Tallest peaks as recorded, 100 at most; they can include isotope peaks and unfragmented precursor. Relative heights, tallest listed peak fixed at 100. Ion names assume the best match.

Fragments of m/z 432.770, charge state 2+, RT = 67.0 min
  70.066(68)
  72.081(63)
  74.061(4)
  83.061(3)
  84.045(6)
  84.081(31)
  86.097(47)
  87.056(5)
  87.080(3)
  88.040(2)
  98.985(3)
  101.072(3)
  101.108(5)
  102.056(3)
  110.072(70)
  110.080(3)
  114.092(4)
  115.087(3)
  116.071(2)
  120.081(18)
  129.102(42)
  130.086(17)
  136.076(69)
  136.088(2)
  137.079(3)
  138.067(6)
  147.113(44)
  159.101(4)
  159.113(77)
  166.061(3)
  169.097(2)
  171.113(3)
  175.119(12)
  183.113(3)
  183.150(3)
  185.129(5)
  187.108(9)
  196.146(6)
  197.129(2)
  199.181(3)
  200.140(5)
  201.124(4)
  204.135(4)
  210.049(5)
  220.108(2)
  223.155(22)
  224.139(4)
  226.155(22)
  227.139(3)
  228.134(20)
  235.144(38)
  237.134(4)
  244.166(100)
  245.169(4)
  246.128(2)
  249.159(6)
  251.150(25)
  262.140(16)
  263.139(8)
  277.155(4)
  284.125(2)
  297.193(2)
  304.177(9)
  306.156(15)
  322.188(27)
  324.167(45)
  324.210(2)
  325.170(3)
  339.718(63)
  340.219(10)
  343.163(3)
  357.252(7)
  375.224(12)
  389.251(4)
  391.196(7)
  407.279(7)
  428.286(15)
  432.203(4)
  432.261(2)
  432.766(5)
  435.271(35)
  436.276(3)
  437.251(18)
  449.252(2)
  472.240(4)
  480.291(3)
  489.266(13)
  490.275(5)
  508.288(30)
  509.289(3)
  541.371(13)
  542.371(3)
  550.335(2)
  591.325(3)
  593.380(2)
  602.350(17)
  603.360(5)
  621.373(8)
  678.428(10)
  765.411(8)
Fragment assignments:
- Imm-P, 70.066
- Imm-V, 72.081
- Imm-K-NH3, 84.081
- Imm-L/I, 86.097
- Imm-K, 101.108
- Imm-H, 110.072
- y1-H2O, 129.102
- y1-NH3, 130.086
- y1, 147.113
- a2, 159.113
- b2-H2O, 169.097
- IA internal, 185.129
- b2, 187.108
- HI-CO internal, 223.155
- y2-H2O, 226.155
- y2-NH3, 227.139
- VH internal, 237.134
- y2, 244.166
- y2 isotope, 245.169
- HI internal, 251.150
- b3-H2O, 306.156
- HIA internal, 322.188
- b3, 324.167
- b3 isotope, 325.170
- y6++, 339.718
- y6++ isotope, 340.219
- y3, 357.252
- y7++, 389.251
- y4, 428.286
- precursor++, 432.766
- HIAL internal, 435.271
- HIAL internal isotope, 436.276
- b4, 437.251
- a5, 480.291
- b5, 508.288
- b5 isotope, 509.289
- y5, 541.371
- y5 isotope, 542.371
- a6, 593.380
- b6, 621.373
- y6, 678.428
Leading candidate: SVHIALPK (almost certain, 99%)
Molecular formula: C40H69N11O10 | Share of listed intensity explained: 71% | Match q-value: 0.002 | Peptide ends: one end was not made by the enzyme

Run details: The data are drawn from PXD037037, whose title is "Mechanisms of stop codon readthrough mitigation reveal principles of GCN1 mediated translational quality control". Species listed for the study: Caenorhabditis elegans and Homo sapiens. The peptides come from proteins digested with trypsin. Tandem mass spectra were obtained on Q Exactive HF by means of HCD fragmentation.